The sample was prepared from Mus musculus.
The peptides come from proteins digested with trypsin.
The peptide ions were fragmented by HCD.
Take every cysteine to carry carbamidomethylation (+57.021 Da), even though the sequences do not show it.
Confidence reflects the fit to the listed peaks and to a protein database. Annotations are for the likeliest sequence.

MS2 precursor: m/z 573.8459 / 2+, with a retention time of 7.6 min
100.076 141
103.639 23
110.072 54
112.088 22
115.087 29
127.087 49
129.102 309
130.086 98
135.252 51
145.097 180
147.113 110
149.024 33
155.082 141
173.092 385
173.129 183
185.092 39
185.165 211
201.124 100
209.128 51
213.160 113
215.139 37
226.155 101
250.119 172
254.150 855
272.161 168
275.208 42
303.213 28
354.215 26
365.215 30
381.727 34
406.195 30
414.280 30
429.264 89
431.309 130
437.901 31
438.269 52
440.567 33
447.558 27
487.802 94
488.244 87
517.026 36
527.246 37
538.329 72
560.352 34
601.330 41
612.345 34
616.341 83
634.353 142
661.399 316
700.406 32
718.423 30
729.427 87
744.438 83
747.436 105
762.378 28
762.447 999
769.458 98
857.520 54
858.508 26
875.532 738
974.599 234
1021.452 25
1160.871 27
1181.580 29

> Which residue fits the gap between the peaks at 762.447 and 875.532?
The residue matching the gap of 113.085 is leucine or isoleucine (L/I), residue mass 113.084.

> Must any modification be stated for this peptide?
None.

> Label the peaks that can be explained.
y1 147.113
y2 275.208
y3 431.309
y4 560.352
y5 661.399
y6 762.447
y6^2 381.727
y7 875.532
y7^2 438.269
y8 974.599
y8^2 487.802
y9^2 538.329
b2 173.092
b3 272.161
y1-18 129.102
y1-17 130.086
y3-17 414.280
y6-18 744.438
y7-18 857.520
y7-17 858.508
y7-18^2 429.264
b2-18 155.082
b3-18 254.150
a2 145.097
internal TV-28 173.129
internal VL-28 185.165
internal TV 201.124
internal VL 213.160
internal LT 215.139
internal TTER 488.244
imm R-17 112.088

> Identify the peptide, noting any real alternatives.
ATVLTTERKK
Match confidence: 0.99